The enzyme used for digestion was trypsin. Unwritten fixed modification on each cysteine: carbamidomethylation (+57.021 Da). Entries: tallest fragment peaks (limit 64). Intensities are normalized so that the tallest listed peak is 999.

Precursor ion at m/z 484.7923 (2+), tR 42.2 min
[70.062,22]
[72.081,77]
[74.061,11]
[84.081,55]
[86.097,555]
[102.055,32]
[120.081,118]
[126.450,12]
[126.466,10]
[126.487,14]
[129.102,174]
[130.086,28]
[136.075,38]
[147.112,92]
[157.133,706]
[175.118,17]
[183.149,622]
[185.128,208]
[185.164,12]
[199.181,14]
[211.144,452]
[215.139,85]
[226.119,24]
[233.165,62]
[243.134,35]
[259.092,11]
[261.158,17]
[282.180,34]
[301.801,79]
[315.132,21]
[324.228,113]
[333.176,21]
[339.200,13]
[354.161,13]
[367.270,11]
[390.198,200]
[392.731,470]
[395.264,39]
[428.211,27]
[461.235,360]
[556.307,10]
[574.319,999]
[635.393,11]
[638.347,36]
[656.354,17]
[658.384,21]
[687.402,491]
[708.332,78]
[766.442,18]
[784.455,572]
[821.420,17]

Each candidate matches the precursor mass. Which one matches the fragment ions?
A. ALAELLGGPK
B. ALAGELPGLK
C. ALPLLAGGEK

Option: C; peptide: ALPLLAGGEK. Ion matches (b and y): 4 for A, 4 for B and 11 for C.

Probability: 99%
Peak identities: 84.08 imm K-17; 86.10 imm L/I; 102.06 imm E; 129.10 y1-18; 130.09 y1-17; 147.11 y1; 157.13 a2; 183.15 internal-LP-28; 185.13 b2; 211.14 internal-LP; 282.18 b3; 315.13 internal-AGGE; 324.23 internal-LPL; 333.18 y3; 367.27 a4; 390.20 y4; 392.73 y8^2; 395.26 b4; 461.24 y5; 556.31 y6-18; 574.32 y6; 687.40 y7; 766.44 y8-18; 784.46 y8